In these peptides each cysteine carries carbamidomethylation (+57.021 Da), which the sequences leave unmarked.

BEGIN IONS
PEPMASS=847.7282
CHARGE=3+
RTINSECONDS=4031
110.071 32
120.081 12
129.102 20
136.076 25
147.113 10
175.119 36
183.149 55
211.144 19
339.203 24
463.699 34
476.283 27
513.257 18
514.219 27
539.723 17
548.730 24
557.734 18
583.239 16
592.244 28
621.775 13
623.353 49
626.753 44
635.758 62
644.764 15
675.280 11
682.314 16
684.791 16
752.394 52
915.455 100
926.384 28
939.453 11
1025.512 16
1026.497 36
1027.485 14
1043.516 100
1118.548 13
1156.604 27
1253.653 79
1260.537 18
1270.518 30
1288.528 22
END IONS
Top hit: LDCRHEN[Deamidated]TSSSPIQYEFSLTR
Confidence: fairly high, 95%
Elemental formula: C107H165N31O39S | Mass error: +1.0 ppm | Share of listed intensity explained: 86% | Bond coverage: 12 of 20 | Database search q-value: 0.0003 | Order not shown by the fragments: L1-H5, E6-N7, S18-T20
Explained peaks: 110.07 = immonium H, 120.08 = immonium F, 136.08 = immonium Y, 175.12 = y1, 183.15 = int. PI-CO, 211.14 = int. PI, 339.20 = int. PIQ, 463.70 = b7++, 476.28 = y4, 513.26 = y8-H2O++, 514.22 = b8++, 548.73 = b9-H2O++, 557.73 = b9++, 583.24 = int. CRHE, 592.24 = b10-H2O++, 623.35 = y5, 635.76 = b11-H2O++, 644.76 = b11++, 682.31 = b5, 752.39 = y6, 915.46 = y7, 926.38 = b7, 1025.51 = y8-H2O, 1026.50 = y8-NH3, 1043.52 = y8, 1156.60 = y9, 1253.65 = y10, 1260.54 = a11, 1270.52 = b11-H2O, 1288.53 = b11

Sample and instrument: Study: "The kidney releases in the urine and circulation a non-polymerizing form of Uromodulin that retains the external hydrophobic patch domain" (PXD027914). The sample was taken from Homo sapiens. Conditions of this sample: material: urine; method: Orbitrap Exploris 480, FAIMS 3 compensation voltages, 180 min gradient. Digest: trypsin. How were the ions fragmented? By HCD.